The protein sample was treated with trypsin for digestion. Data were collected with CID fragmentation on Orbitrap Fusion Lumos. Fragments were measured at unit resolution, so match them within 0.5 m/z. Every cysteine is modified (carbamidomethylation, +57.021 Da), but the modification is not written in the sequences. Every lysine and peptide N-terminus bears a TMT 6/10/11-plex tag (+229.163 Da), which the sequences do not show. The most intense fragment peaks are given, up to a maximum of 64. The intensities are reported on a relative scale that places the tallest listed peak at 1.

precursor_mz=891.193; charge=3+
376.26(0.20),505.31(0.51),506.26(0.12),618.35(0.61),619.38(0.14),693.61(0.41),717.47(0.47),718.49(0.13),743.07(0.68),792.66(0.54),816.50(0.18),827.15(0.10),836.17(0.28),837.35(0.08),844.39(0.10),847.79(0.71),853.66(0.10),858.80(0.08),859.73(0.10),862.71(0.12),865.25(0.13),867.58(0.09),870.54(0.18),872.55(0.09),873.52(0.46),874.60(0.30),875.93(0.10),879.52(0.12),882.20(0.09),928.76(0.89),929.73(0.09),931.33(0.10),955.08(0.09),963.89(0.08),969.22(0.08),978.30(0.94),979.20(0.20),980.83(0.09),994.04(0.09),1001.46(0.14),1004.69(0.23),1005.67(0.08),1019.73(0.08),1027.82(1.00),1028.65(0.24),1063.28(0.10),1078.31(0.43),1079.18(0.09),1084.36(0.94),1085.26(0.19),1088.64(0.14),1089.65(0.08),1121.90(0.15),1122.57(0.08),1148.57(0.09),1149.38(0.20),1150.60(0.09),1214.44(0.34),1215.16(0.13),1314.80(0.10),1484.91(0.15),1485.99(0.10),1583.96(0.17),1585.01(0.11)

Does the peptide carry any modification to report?
No, none.

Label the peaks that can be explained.
ion	m/z
y1	376.26
y2	505.31
y2 13C	506.26
y3	618.35
y3 13C	619.38
b11 2+	693.61
y4	717.47
y4 13C	718.49
b12 2+	743.07
y13 2+ or b13 2+	792.66
y5	816.50
b14-H2O 2+	827.15
b14 2+	836.17
y6	873.52
y6 13C	874.60
b16 2+	928.76
b17-H2O 2+	969.22
b17 2+	978.30
y7	1001.46
b18 2+	1027.82
b19 2+	1084.36
y8	1088.64
y8 13C	1089.65
y19 2+	1121.90
b20 2+	1148.57
b10	1314.80
b12	1484.91
b12 13C	1485.99
y13 or b13	1583.96

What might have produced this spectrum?
LSTIQNSDIIAVVSQGVVIEK, 99%